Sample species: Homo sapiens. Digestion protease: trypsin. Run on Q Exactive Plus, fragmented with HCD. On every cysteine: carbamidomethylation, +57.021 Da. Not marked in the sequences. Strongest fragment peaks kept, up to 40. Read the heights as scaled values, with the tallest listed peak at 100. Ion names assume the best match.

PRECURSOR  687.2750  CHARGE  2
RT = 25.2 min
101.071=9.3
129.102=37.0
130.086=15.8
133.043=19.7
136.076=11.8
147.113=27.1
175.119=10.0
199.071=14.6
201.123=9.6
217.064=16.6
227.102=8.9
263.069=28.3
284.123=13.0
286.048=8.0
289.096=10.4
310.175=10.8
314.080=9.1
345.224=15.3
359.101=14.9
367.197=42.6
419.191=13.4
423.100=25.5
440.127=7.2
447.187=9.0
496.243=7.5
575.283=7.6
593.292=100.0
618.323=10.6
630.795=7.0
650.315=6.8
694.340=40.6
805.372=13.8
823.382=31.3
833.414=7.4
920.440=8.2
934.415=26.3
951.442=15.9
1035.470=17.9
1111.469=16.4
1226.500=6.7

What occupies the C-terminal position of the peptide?
Lysine, K.

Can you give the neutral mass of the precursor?
1372.535 Da. Working: subtract the proton mass 1.00728 from the m/z, then multiply by 2.

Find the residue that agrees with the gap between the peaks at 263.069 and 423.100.
The residue mass of cysteine (C) with carbamidomethylation is 160.031, which matches the gap of 160.031.

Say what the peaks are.
593.292 -> y5 | 367.197 -> y3 | 694.340 -> y6 | 129.102 -> y1-H2O | 823.382 -> y7 | 263.069 -> b2 | 147.113 -> y1 | 934.415 -> y8-NH3 | 423.100 -> b3 | 133.043 -> C(cam) immonium | 1111.469 -> y9 | 951.442 -> y8 | 130.086 -> y1-NH3 | 359.101 -> b3-CH4SO | 199.071 -> b2-CH4SO | 805.372 -> y7-H2O | 284.123 -> int PEG | 136.076 -> Y immonium | 310.175 -> y2 | 289.096 -> int CQ | 101.071 -> Q immonium | 447.187 -> int PEGY | 227.102 -> int PE | 575.283 -> y5-H2O | 496.243 -> y4 | 1226.500 -> y10

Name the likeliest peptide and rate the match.
M(+15.99)DCQETPEGYK (confidence 0.99)

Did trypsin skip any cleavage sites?
None were missed.

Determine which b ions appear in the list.
b2 and b3.